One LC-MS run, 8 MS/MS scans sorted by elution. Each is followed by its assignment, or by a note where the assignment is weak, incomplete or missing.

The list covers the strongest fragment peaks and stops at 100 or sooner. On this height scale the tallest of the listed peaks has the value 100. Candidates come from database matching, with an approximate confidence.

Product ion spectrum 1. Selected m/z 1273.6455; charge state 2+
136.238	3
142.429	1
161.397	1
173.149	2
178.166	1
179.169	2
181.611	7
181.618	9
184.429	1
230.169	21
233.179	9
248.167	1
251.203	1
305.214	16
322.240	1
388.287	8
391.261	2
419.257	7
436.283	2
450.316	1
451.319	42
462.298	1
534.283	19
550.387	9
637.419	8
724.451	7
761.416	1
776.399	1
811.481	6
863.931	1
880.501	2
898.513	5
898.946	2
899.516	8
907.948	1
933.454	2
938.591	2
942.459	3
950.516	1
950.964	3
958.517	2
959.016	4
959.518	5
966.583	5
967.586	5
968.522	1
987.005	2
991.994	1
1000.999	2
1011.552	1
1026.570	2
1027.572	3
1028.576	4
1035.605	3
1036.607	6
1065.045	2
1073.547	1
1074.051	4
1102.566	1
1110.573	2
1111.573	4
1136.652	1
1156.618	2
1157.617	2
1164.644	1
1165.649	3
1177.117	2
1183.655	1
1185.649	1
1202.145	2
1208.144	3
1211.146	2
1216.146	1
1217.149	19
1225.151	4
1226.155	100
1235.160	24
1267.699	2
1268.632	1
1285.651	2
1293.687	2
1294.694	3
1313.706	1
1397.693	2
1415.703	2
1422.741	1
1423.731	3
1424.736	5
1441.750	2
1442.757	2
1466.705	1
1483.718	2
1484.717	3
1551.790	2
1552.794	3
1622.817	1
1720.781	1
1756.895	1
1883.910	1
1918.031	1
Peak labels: y1 = 451.319 | y2 = 550.387 | y3 = 637.419 | y4 = 724.451 | y5 = 811.481 | y6 = 898.513 | y7 = 1026.570 | b1 = 419.257 | b2 = 534.283 | b3 = 966.583 | y6-H2O = 880.501 | b4-H3PO4 = 1035.605 | b5-H3PO4 = 1164.644 | b6-H3PO4 = 1293.687 | b7-H3PO4 = 1422.741 | a1 = 391.261 | a3 = 938.591 | intact tag = 305.214 | b3 isotope = 967.586
Suggested sequence: [TMTpro]-NDK[TMTpro]S[Phospho]EEEQSSSSVK[TMTpro], 0.99
Mass error: +1.3 ppm
Intensity explained: 29%
Backbone bonds with an ion: 10 of 13
Taxon: Homo sapiens
Neutral mass: 2545.276 Da

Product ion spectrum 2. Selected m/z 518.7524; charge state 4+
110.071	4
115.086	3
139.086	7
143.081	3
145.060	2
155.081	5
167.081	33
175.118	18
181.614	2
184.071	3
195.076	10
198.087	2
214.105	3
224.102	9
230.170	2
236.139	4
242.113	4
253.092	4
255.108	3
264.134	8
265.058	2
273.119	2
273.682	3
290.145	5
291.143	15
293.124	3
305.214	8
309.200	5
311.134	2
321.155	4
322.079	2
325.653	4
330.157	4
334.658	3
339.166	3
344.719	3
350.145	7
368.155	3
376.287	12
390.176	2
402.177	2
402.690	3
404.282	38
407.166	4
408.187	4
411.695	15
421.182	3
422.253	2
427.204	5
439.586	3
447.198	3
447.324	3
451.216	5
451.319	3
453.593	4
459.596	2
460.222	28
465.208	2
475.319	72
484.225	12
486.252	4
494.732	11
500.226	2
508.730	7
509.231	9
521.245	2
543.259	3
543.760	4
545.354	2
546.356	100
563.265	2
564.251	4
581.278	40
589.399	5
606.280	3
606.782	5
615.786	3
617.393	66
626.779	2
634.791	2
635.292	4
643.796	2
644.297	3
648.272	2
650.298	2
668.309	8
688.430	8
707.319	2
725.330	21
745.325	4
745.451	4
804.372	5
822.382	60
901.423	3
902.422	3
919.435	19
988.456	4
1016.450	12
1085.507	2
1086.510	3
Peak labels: y1 = 175.118 | y2 = 290.145 | y3 = 427.204 | y3++ = 214.105 | y4 = 484.225 | y5 = 581.278 | y5++ = 291.143 | y6 = 668.309 | y6++ = 334.658 | y7 = 725.330 | y8 = 822.382 | y8++ = 411.695 | y9 = 919.435 | y9++ = 460.222 | b1 = 404.282 | b2 = 475.319 | b3 = 546.356 | b4 = 617.393 | b5 = 688.430 | b6 = 745.451 | y2-NH3 = 273.119 | y5-H2O = 563.265 | y5-NH3 = 564.251 | y6-H2O = 650.298 | y6-H2O++ = 325.653 | y7-H2O = 707.319 | y8-H2O = 804.372 | y8-H2O++ = 402.690 | y9-H2O = 901.423 | y9-H2O++ = 451.216 | y10-H3PO4 = 988.456 | y10-H3PO4++ = 494.732 | y11-H3PO4 = 1085.507 | y11-H3PO4++ = 543.259 | y14-H3PO4++ = 643.796 | a1 = 376.287 | a2 = 447.324 | a4 = 589.399 | internal AA-CO = 115.086 | internal AA = 143.081 | internal GS = 145.060 | internal GP = 155.081 | internal SGP-H2O = 224.102 | internal SGP = 242.113 | internal HD = 253.092 | internal PS[Phospho] = 265.058 | internal GPS[Phospho] = 322.079 | internal PPGS = 339.166 | internal PGHD = 407.166 | immonium H = 110.071 | intact tag = 305.214 | y11-H3PO4++ isotope = 543.760 | y14-H3PO4++ isotope = 644.297 | y9-H2O isotope = 902.422 | y11-H3PO4 isotope = 1086.510
Suggested sequence: [TMTpro]-VAAAAGSGPS[Phospho]PPGSPGHDR, 0.99
Mass error: -0.2 ppm
Intensity explained: 77%
Backbone bonds with an ion: 15 of 18
Taxon: Homo sapiens
Neutral mass: 2070.980 Da

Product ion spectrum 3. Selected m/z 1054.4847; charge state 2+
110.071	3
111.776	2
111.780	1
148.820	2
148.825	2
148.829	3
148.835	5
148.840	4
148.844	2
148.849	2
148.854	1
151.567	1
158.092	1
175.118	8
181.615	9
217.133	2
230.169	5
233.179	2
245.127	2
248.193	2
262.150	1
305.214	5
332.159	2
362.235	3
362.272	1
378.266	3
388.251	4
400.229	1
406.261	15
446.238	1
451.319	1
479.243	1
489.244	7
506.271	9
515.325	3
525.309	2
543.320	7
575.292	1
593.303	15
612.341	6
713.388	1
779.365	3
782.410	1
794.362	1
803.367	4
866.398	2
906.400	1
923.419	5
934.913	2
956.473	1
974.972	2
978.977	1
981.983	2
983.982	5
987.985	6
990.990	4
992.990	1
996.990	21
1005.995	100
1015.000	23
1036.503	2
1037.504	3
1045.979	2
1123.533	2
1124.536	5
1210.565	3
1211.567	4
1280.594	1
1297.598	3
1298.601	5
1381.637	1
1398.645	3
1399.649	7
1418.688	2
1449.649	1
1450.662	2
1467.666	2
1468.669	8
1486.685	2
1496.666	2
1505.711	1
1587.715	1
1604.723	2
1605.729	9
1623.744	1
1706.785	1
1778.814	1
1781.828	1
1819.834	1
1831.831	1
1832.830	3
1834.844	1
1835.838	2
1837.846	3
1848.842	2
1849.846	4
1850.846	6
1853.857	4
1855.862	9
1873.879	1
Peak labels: y1 = 175.118 | y2 = 262.150 | y4 = 506.271 | y5 = 593.303 | y7 = 779.365 | y8 = 866.398 | y9 = 923.419 | y10 = 1036.503 | y11 = 1123.533 | y12 = 1210.565 | y13 = 1297.598 | y14 = 1398.645 | b1 = 406.261 | b2 = 543.320 | y1-NH3 = 158.092 | y2-NH3 = 245.127 | y4-NH3 = 489.244 | y5-H2O = 575.292 | y9-NH3 = 906.400 | y15-H3PO4 = 1467.666 | y16-H3PO4 = 1604.723 | b2-H2O = 525.309 | b3-H3PO4 = 612.341 | b4-H3PO4 = 713.388 | a1 = 378.266 | a2 = 515.325 | internal SPF = 332.159 | immonium H = 110.071 | intact tag = 305.214 | y10 isotope = 1037.504 | y12 isotope = 1211.567
Suggested sequence: [TMTpro]-THS[Phospho]TSSSLGSGESPFSR, 0.98
Mass error: +0.2 ppm
Intensity explained: 28%
Backbone bonds with an ion: 14 of 16
Taxon: Homo sapiens
Neutral mass: 2106.955 Da

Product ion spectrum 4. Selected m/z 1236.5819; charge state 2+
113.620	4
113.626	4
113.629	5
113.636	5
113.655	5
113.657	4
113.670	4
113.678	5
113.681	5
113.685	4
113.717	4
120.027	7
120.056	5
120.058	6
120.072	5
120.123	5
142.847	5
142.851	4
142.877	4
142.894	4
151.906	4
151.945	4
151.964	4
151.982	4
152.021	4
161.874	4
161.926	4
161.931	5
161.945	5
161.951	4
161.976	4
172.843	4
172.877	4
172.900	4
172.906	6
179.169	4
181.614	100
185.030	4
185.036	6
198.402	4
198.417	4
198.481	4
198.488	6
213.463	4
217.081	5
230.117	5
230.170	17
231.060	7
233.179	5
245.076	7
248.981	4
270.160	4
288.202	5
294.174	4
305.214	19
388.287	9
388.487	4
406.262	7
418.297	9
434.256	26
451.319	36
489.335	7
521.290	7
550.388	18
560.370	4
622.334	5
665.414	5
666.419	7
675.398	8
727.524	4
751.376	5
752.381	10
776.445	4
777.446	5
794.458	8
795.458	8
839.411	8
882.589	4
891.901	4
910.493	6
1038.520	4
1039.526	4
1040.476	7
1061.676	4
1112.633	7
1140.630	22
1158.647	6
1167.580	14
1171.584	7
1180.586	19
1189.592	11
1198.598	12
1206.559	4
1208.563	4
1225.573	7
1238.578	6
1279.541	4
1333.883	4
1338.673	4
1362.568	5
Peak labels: y1 = 451.319 | y2 = 550.388 | y3 = 665.414 | y4 = 794.458 | y6 = 1038.520 | b1 = 434.256 | b2 = 521.290 | b3 = 622.334 | b4 = 751.376 | y4-H2O = 776.445 | a1 = 406.262 | intact tag = 305.214 | y4 isotope = 795.458 | y6 isotope = 1039.526
Suggested sequence: [TMTpro]-ESTES[Phospho]SNTTIEDEDVK[TMTpro], 0.55 or [TMTpro]-ESTESS[Phospho]NTTIEDEDVK[TMTpro], 0.20 or [TMTpro]-ESTESSNT[Phospho]TIEDEDVK[TMTpro], 0.10 or [TMTpro]-ESTESSNTT[Phospho]IEDEDVK[TMTpro], 0.10
The fragments leave the site open.
Taxon: Homo sapiens
Neutral mass: 2471.149 Da

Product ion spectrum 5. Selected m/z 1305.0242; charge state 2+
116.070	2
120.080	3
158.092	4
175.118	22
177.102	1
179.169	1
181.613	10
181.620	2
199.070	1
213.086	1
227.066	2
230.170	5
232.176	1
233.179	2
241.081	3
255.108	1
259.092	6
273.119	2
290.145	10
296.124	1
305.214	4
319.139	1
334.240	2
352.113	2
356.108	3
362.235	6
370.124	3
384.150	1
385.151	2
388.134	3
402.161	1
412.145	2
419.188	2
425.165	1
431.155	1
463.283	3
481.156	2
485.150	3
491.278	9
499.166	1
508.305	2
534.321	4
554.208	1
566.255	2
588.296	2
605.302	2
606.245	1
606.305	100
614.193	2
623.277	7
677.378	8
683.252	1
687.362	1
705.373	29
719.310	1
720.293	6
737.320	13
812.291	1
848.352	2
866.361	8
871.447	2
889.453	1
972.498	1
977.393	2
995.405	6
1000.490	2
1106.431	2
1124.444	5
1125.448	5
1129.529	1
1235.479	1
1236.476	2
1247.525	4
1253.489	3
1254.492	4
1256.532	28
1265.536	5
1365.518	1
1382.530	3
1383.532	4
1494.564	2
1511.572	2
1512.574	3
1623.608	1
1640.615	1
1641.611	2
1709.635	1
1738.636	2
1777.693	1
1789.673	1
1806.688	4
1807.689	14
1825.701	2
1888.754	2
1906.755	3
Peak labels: y1 = 175.118 | y2 = 290.145 | y3 = 419.188 | y4 = 566.255 | y5 = 623.277 | y6 = 737.320 | y7 = 866.361 | y8 = 995.405 | y9 = 1124.444 | y10 = 1253.489 | y11 = 1382.530 | y12 = 1511.572 | y13 = 1640.615 | b1 = 362.235 | b2 = 491.278 | b3 = 606.305 | b4 = 705.373 | y1-NH3 = 158.092 | y2-NH3 = 273.119 | y3-NH3 = 402.161 | y5-NH3 = 606.245 | y6-H2O = 719.310 | y6-NH3 = 720.293 | y7-H2O = 848.352 | y8-H2O = 977.393 | y9-H2O = 1106.431 | y9-NH3++ = 554.208 | y10-H2O = 1235.479 | y11-NH3++ = 683.252 | y13-NH3++ = 812.291 | y14-H3PO4 = 1709.635 | y15-H3PO4 = 1806.688 | b3-H2O = 588.296 | b4-H2O = 687.362 | b6-H3PO4 = 871.447 | b7-H3PO4 = 1000.490 | b8-H3PO4 = 1129.529 | a1 = 334.240 | a2 = 463.283 | a4 = 677.378 | internal EE-H2O = 241.081 | internal EE = 259.092 | internal NGF = 319.139 | internal EEE-H2O = 370.124 | internal EEE = 388.134 | immonium F = 120.080 | intact tag = 305.214 | y9 isotope = 1125.448 | y10-H2O isotope = 1236.476 | y10 isotope = 1254.492 | y11 isotope = 1383.532 | y12 isotope = 1512.574 | y13 isotope = 1641.611
Suggested sequence: [TMTpro]-GEDVPS[Phospho]EEEEEEENGFEDR, 0.99
Mass error: +1.5 ppm
Intensity explained: 71%
Backbone bonds with an ion: 17 of 18
Taxon: Homo sapiens
Neutral mass: 2608.034 Da

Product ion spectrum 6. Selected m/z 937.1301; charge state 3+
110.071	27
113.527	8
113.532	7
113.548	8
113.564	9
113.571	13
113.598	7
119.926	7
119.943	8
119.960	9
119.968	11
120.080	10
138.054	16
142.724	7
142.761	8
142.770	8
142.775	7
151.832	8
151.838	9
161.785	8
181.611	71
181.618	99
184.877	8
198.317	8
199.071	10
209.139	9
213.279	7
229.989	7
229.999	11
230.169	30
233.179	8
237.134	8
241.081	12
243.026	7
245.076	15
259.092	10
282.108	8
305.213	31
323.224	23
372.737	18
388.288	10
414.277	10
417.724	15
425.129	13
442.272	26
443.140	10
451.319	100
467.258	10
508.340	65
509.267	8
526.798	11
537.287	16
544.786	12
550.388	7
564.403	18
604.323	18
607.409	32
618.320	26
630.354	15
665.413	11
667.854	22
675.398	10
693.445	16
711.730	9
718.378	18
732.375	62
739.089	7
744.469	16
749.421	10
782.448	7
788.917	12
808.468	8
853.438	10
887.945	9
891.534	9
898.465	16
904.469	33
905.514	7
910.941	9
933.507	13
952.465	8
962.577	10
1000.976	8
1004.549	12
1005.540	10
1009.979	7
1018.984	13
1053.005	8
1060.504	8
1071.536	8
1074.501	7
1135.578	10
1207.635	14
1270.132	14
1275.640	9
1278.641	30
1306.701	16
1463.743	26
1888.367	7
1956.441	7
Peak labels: y1 = 451.319 | y2 = 550.388 | y4 = 808.468 | b7++ = 509.267 | b8++ = 544.786 | b9++ = 618.320 | b10++ = 667.854 | b11 = 1463.743 | b11++ = 732.375 | b12++ = 788.917 | b13++ = 853.438 | y7-H3PO4 = 1135.578 | b3-NH3 = 630.354 | b8-NH3 = 1071.536 | b14-H3PO4++ = 887.945 | b15-H3PO4++ = 952.465 | parent-H3PO4+++ = 904.469 | immonium F = 120.080 | intact tag = 305.213
Suggested sequence: [TMTpro]-EGRPSGEAFVELES[Phospho]EEEVK[TMTpro], 0.98
Mass error: -1.1 ppm
Intensity explained: 27%
Backbone bonds with an ion: 10 of 18
Taxon: Homo sapiens
Neutral mass: 2808.368 Da

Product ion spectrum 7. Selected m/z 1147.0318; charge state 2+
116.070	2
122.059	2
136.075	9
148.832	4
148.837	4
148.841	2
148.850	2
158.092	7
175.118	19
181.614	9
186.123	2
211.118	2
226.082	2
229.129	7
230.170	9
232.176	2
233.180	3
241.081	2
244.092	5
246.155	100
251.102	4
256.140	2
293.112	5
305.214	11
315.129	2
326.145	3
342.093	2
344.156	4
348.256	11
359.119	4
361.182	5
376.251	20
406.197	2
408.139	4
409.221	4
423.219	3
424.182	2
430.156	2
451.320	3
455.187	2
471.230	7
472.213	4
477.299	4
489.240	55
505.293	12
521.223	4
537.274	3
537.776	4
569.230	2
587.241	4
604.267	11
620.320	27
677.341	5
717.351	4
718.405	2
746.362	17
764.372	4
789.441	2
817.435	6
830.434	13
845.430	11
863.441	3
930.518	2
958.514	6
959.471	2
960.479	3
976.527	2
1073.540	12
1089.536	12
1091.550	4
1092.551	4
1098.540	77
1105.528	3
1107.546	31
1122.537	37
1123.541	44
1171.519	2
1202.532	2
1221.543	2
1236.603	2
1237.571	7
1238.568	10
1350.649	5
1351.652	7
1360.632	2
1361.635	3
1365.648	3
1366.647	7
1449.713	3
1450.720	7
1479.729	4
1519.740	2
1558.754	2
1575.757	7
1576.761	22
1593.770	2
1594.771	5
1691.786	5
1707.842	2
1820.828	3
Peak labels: y1 = 175.118 | y2 = 246.155 | y3 = 361.182 | y4 = 489.240 | y5 = 604.267 | y6 = 717.351 | y7 = 830.434 | y8 = 959.471 | y9 = 1122.537 | y10 = 1237.571 | y11 = 1350.649 | y12 = 1449.713 | b1 = 376.251 | b2 = 505.293 | b3 = 620.320 | b4 = 677.341 | b8 = 1171.519 | y1-NH3 = 158.092 | y2-NH3 = 229.129 | y3-NH3 = 344.156 | y4-H2O = 471.230 | y4-NH3 = 472.213 | y5-NH3 = 587.241 | y14-H3PO4 = 1575.757 | b5-H3PO4 = 746.362 | b6-H3PO4 = 845.430 | b7-H3PO4 = 958.514 | b8-H3PO4 = 1073.540 | b9-H3PO4 = 1236.603 | b10-H3PO4 = 1365.648 | a1 = 348.256 | a2 = 477.299 | internal DQ = 244.092 | internal YE = 293.112 | internal QDA = 315.129 | internal DQD = 359.119 | internal YEL = 406.197 | internal DYE = 408.139 | internal DQDA = 430.156 | internal IDYE = 521.223 | immonium Y = 136.075 | intact tag = 305.214 | y9 isotope = 1123.541 | y10 isotope = 1238.568 | y11 isotope = 1351.652
Suggested sequence: [TMTpro]-AEDGS[Phospho]VIDYELIDQDAR, 0.99
Mass error: +0.3 ppm
Intensity explained: 64%
Backbone bonds with an ion: 16 of 16
Taxon: Homo sapiens
Neutral mass: 2292.049 Da

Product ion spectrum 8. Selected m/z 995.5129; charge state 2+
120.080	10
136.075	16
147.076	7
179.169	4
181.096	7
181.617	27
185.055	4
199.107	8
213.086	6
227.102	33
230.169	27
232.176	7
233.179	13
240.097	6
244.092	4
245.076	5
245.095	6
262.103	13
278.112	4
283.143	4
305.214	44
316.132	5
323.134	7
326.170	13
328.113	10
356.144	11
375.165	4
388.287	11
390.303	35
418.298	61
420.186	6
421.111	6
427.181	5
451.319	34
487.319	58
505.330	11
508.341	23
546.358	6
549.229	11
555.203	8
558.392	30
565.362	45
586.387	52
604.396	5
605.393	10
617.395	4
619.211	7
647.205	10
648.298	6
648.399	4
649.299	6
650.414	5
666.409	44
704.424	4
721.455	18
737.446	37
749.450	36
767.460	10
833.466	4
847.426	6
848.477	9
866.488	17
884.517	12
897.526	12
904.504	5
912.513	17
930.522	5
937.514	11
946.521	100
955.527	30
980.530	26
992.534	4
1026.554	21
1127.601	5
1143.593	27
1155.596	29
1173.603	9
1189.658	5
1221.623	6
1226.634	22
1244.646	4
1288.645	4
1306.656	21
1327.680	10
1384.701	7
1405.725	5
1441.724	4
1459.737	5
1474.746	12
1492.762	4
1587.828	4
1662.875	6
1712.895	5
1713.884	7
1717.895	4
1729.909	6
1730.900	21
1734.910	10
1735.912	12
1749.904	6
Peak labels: y1 = 451.319 | y2 = 508.341 | y3 = 565.362 | y4 = 666.409 | y5 = 737.446 | y6 = 866.488 | y7 = 980.530 | y8 = 1143.593 | y9 = 1306.656 | y10 = 1405.725 | b1 = 418.298 | b4 = 847.426 | y4-H2O = 648.399 | y6-H2O = 848.477 | y9-H2O = 1288.645 | y11-H3PO4 = 1474.746 | b2-H3PO4 = 487.319 | b3-H3PO4 = 586.387 | b4-H3PO4 = 749.450 | b5-H3PO4 = 912.513 | b6-H3PO4 = 1026.554 | b7-H3PO4 = 1155.596 | b8-H3PO4 = 1226.634 | b9-H3PO4 = 1327.680 | b10-H3PO4 = 1384.701 | b11-H3PO4 = 1441.724 | a1 = 390.303 | parent-H3PO4++ = 946.521 | internal NE = 244.092 | internal YN = 278.112 | immonium Y = 136.075 | intact tag = 305.214
Suggested sequence: [TMTpro]-IS[Phospho]VYYNEATGGK[TMTpro], 0.99
Mass error: +0.3 ppm
Intensity explained: 58%
Backbone bonds with an ion: 11 of 11
Taxon: Homo sapiens
Neutral mass: 1989.011 Da

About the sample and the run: Organism of origin: Homo sapiens. Urea lysis, reduction/alkylation, LysC/trypsin digestion, TMT16 labelling, pooling, Fe-NTA phosphopeptide enrichment, StageTip desalting; hrMS2 on Orbitrap Eclipse (flow-through fractionated by basic reverse phase for RTS-SPS-MS3). Sample conditions: strain: RPE1; material: cells; tmt mix: wild type and Cdh1 mutant, barasertib and untreated. Proteolysis: trypsin. Fragment spectra were generated by HCD and measured on Orbitrap Eclipse.